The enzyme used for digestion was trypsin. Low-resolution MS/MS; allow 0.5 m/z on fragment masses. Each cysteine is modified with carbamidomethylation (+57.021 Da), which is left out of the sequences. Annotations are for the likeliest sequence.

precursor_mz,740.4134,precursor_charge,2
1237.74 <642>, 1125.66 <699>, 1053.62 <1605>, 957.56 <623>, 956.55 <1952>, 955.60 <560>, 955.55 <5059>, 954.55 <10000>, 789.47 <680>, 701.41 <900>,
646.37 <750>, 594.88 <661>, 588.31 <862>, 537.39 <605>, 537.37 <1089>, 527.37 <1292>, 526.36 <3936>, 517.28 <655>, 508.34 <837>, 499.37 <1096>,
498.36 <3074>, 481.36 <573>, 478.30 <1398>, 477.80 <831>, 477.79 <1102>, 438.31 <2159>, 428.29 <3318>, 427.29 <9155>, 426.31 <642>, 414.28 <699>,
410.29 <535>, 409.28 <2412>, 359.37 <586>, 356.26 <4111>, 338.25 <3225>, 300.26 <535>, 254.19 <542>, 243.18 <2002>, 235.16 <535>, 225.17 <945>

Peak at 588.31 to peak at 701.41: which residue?
With a residue mass of 113.08, leucine or isoleucine (L/I) matches the gap of 113.10.

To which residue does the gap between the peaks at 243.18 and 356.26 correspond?
Delta = 113.08; match: leucine or isoleucine (L/I) (residue mass 113.08).

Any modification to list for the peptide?
None.

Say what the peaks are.
517.28 is y4, 588.31 is y5, 701.41 is y6, 954.55 is y9, 477.79 is y9(2+), 1053.62 is y10, 1237.74 is y12, 243.18 is b2, 356.26 is b3, 427.29 is b4, 526.36 is b5, 225.17 is b2-H2O, 338.25 is b3-H2O, 409.28 is b4-H2O, 508.34 is b5-H2O, 498.36 is a5, 428.29 is b4 isotope, 955.55 is y9 isotope

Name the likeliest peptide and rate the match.
EILAVPGVIAVHDF
Match confidence: 99%

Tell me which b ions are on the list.
b2, b3, b4 and b5.

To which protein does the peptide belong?
Vacuolar zinc transporter ZRC1 (ZRC1, P20107), residues 310 to 323.

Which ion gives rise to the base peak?
Identity of m/z 954.55: y9 - the last 9 residues (PGVIAVHDF), charge 1+.